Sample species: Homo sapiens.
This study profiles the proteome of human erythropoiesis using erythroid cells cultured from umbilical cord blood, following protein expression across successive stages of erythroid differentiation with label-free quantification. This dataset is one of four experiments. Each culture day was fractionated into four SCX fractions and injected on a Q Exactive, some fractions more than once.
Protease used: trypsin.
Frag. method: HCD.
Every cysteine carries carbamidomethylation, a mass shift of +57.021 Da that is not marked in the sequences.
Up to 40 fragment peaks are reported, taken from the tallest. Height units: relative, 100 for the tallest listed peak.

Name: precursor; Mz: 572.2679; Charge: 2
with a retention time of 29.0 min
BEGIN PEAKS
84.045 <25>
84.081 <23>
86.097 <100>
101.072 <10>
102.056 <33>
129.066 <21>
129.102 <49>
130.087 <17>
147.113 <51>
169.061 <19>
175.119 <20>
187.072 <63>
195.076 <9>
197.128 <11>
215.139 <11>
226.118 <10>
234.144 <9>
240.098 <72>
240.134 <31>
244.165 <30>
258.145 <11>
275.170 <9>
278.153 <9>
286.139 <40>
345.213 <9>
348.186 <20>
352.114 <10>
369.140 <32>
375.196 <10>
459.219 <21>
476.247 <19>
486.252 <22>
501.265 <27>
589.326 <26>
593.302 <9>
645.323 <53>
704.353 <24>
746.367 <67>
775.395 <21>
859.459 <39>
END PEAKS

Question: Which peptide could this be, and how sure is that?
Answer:
* [Gln->pyro-Glu]-QQEADIQNSK, 99%

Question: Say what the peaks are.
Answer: 147.11 y_1, 234.14 y_2, 348.19 y_3, 476.25 y_4, 589.33 y_5, 704.35 y_6, 775.40 y_7, 240.10 b_2, 369.14 b_3, 129.10 y_1-H2O, 130.09 y_1-NH3, 459.22 y_4-NH3, 352.11 b_3-NH3, 84.05 a_1, 187.07 AD internal, 84.08 imm(K-NH3), 86.10 imm(L/I), 101.07 imm(Q), 102.06 imm(E)

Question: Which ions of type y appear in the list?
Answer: y1, y2, y3, y4, y5, y6 and y7.

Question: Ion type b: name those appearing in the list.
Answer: b2 and b3.